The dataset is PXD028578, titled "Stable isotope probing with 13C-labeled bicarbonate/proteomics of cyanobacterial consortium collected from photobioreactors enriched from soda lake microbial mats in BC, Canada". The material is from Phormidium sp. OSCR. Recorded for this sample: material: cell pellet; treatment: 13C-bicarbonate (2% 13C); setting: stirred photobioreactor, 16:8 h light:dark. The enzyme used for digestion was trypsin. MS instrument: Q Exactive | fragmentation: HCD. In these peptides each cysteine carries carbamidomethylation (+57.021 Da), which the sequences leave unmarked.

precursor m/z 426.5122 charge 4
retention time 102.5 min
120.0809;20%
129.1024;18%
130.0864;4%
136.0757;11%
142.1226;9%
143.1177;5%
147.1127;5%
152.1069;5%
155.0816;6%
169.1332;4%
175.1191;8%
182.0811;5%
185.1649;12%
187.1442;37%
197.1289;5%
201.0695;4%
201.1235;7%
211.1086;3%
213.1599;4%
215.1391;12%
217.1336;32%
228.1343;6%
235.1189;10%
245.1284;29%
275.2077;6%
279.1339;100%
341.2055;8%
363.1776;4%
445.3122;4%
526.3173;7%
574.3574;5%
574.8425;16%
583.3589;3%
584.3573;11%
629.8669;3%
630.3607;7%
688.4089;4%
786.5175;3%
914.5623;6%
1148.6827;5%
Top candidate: LTIVQPHQIVEAVKK (secure)
Modifications: none; Chemical formula: C78H135N21O21; Calculated mass: 1702.0141 Da; Error: +3.3 ppm; Order not fixed by the main ion series: L1-T2, V4-Q5, I9-V10, A12-V13
Annotation: 129.1024 = y1-H2O, 130.0864 = y1-NH3, 147.1127 = y1, 187.1442 = a2, 197.1289 = b2-H2O, 215.1391 = b2, 275.2077 = y2, 363.1776 = int(QPH), 445.3122 = y4, 526.3173 = y9(2+), 574.3574 = y5, 574.8425 = y10(2+), 629.8669 = b11(2+), 630.3607 = y11-NH3(2+), 688.4089 = y12(2+), 786.5175 = y7, 914.5623 = y8, 1148.6827 = y10